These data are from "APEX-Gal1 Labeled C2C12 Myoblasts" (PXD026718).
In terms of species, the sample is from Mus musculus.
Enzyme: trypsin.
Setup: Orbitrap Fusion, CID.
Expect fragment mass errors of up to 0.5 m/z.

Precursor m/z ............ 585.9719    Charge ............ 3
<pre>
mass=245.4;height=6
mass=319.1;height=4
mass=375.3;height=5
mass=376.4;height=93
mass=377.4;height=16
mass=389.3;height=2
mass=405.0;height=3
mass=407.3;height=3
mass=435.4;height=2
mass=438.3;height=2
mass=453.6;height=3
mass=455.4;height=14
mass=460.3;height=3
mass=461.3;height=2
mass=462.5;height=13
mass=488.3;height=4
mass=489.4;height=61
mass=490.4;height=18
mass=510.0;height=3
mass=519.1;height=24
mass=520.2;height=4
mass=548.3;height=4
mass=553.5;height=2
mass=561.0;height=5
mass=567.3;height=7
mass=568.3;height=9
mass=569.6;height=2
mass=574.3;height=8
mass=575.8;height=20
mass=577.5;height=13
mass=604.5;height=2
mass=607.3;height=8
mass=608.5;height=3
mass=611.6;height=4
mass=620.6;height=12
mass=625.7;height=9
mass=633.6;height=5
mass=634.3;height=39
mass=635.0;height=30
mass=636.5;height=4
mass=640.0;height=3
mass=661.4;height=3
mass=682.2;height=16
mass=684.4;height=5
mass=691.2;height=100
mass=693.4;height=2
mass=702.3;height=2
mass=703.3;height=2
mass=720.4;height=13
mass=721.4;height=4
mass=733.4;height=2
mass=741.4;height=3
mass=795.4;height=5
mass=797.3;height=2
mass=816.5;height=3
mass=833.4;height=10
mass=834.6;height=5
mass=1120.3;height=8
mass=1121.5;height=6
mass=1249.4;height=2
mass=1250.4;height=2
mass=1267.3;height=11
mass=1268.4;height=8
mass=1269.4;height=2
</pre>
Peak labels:
y(1) +K(+229.16) 376.4
y(2) +L 489.4
y(2)++ 245.4
y(3) +F 636.5
y(4) +G 693.4
y(6)++ +DD 462.5
y(7)++ +L 519.1
y(8)++ +L 575.8
y(9)++ +E 640.0
b(3) +ENY 407.3
b(5) +AE 607.3
b(6) +L 720.4
b(7) +L 833.4
b(10)++ +DDG 561.0
b(11)++ +F 634.3
b(12)++ +L 691.2
b(6)-H2O 702.3
b(6)-NH3 703.3
y(1) M+1 377.4
y(2) M+1 490.4
b(5) M+1 608.5
b(6) M+1 721.4
Hits:
#1 ENYAELLDDGFLK(+229.16) (confidence 99%)
Formula: C77[13C]4H123N16[15N]O26 | Explained intensity: 65% | Cleavages seen: 9 of 12 | Source protein: Collagen alpha-1(VI) chain (Col6a1, Q04857) | Measured neutral mass: 1754.894 Da | Order not fixed by the main ion series: E1-Y3